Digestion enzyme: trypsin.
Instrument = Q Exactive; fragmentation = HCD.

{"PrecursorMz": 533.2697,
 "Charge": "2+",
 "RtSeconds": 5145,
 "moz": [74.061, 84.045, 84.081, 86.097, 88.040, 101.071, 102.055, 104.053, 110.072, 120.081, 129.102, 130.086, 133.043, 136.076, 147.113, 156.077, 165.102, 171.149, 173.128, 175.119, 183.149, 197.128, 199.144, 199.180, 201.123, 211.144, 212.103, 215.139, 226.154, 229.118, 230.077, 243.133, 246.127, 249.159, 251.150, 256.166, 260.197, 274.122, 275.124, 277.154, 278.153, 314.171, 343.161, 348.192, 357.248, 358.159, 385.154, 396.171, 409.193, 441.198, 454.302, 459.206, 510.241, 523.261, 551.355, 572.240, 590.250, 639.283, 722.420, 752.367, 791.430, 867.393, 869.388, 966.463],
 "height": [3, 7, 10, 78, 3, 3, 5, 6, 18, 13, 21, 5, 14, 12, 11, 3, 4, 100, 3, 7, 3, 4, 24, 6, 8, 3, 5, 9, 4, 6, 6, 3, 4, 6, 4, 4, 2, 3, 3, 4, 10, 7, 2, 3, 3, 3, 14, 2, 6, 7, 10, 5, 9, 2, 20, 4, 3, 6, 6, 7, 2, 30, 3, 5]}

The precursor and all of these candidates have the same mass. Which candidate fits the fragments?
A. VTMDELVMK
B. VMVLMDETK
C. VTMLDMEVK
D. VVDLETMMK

D fits best. The number of matched b and y ions is 4 for A, 2 for B, 3 for C and 10 for D.

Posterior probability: 99%
Assignments: 147.113 (y1), 278.153 (y2), 409.193 (y3), 510.241 (y4), 639.283 (y5), 752.367 (y6), 867.393 (y7), 966.463 (y8), 199.144 (b2), 314.171 (b3), 129.102 (y1-H2O), 130.086 (y1-NH3), 171.149 (a2), 201.123 (int. DL-CO), 215.139 (int. LE-CO), 229.118 (int. DL), 243.133 (int. LE), 358.159 (int. DLE), 459.206 (int. DLET), 74.061 (T immonium), 84.045 (E-H2O immonium), 84.081 (K-NH3 immonium), 86.097 (L/I immonium), 88.040 (D immonium), 102.055 (E immonium), 104.053 (M immonium)